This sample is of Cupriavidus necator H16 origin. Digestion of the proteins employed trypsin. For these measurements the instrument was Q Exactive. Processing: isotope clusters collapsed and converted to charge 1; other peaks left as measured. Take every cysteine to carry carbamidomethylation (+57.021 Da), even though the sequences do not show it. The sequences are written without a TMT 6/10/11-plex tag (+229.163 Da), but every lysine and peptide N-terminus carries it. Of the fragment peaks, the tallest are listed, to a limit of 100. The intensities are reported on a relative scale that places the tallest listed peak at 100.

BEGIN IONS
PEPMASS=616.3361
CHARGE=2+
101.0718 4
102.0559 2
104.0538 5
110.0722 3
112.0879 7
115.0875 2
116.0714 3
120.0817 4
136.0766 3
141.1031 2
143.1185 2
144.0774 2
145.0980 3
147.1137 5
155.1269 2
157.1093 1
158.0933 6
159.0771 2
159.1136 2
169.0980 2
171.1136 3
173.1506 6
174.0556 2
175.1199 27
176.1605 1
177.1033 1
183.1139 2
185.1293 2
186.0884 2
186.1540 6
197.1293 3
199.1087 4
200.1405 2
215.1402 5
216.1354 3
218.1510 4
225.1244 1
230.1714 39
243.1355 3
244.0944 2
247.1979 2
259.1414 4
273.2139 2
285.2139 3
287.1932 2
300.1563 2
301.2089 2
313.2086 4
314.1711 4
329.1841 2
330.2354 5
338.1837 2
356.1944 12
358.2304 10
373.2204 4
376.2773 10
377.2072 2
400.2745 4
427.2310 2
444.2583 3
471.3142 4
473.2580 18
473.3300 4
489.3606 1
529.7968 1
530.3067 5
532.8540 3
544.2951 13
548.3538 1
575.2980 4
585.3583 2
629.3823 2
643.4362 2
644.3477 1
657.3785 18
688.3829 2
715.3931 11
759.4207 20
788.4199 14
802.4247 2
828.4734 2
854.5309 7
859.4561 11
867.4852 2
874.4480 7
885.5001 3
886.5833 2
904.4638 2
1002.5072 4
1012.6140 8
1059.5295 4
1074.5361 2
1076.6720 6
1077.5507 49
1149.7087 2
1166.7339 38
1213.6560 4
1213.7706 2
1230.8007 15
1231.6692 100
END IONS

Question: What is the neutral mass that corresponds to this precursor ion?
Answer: By the relation M = (m/z − 1.00728) × 2, M is 1230.658 Da.

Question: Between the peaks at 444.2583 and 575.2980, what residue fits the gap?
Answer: It works out to 131.0397, which fits methionine (M) (residue mass 131.0405).

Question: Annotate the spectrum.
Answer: y1+ 175.1199; y3+ 373.2204; y4+ 444.2583; y5+ 575.2980; y6+ 688.3829; y7+ 759.4207; y8+ 874.4480; b1+ 358.2304; b2+ 473.2580; b3+ 544.2951; b4+ 657.3785; b5+ 788.4199; b6+ 859.4561; y1-H2O+ 157.1093; y1-NH3+ 158.0933; y2-NH3+ 259.1414; y3-NH3+ 356.1944; y4-NH3+ 427.2310; a1+ 330.2354; a4+ 629.3823; parent+ 1231.6692; int(DAI) 300.1563; Imm-Q 101.0718; Imm-M 104.0538; Imm-R-NH3 112.0879; intact tag 230.1714

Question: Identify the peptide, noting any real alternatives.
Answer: QDAIMAPTR, probability 99%

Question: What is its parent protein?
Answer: Phosphoribosylformylglycinamidine cyclo-ligase (purM, Q0K769), residues 223 to 231.

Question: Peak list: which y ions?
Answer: y1, y3, y4, y5, y6, y7 and y8.

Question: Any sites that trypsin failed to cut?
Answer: None present.

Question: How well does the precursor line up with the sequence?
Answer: Error in ppm: -1.4 (calculated m/z 616.3369).